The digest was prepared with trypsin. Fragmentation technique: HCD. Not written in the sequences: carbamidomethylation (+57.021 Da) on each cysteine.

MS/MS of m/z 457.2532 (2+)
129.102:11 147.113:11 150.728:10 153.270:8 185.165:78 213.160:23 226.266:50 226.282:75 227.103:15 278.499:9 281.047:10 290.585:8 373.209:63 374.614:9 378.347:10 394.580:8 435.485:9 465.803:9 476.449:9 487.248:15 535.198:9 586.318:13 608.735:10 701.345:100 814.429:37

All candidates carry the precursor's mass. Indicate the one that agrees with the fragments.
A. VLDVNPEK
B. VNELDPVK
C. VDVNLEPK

The answer is VLDVNPEK, option A.

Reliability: very high, 99%
What each peak is:
129.102  y1-H2O
147.113  y1
185.165  a2
213.160  b2
227.103  int(PE)
373.209  y3
487.248  y4
586.318  y5
701.345  y6
814.429  y7